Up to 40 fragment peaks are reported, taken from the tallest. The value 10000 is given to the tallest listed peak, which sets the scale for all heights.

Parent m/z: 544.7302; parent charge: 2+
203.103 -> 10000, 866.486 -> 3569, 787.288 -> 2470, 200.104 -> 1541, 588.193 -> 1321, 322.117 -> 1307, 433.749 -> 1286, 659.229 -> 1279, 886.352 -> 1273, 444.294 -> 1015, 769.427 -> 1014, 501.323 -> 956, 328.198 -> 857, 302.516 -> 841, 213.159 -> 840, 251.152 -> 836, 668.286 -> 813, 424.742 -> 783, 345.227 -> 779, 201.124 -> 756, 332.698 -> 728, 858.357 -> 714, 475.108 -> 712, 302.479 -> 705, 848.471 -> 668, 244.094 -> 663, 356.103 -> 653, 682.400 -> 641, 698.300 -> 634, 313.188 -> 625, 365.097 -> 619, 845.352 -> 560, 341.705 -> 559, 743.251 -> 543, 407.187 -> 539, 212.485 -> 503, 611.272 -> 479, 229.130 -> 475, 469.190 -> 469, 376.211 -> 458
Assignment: ENFSC[Cysteinyl]LTR (40%)
Observed mass: 1087.446 Da
Assignments: 244.094 is b2; 611.272 is y4; 698.300 is y5; 845.352 is y6

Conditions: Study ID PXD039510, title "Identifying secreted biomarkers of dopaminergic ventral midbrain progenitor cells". Organism: Homo sapiens. Secreted proteins from human embryonic stem cell-derived caudal (dopaminergic) and rostral ventral midbrain progenitor cultures were compared by shotgun proteomics to find supernatant biomarkers for quality control of cell therapy products for Parkinson's disease. The two variants differ only by FGF8b addition at day 9 for the caudal condition; global supernatant and extracellular-vesicle enriched fractions were analysed. Sample conditions: method: label-free LC-MS/MS, Q Exactive HF-X. The protein sample was treated with trypsin for digestion. The fragmentation method was HCD.